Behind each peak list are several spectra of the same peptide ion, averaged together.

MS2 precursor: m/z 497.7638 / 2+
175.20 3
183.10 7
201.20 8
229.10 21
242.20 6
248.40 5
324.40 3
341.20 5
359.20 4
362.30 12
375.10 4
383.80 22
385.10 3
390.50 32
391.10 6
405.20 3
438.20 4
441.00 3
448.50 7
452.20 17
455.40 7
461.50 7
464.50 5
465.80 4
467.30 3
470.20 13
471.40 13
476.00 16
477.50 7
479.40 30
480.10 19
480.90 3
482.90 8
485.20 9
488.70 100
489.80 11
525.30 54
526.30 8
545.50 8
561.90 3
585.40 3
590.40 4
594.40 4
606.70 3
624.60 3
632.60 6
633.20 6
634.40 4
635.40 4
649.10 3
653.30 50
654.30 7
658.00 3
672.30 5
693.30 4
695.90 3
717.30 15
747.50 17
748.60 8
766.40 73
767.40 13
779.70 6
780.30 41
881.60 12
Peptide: LDIQYNTK (99%)
Calculated monoisotopic mass: 993.5131 Da | Bond coverage: 6 of 7 | Species: Schizosaccharomyces pombe
Annotated peaks:
  362.30 y3
  525.30 y4
  653.30 y5
  766.40 y6
  383.80 y6++
  881.60 y7
  229.10 b2
  470.20 b4
  633.20 b5
  747.50 b6
  635.40 y5-H2O
  452.20 b4-H2O
  201.20 a2
  488.70 precursor-H2O++
  526.30 y4 13C
  654.30 y5 13C
  748.60 b6 13C
  767.40 y6 13C

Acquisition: The sample is from Schizosaccharomyces pombe. Fragmentation was carried out by CID. Fragment tolerance: 0.5 m/z.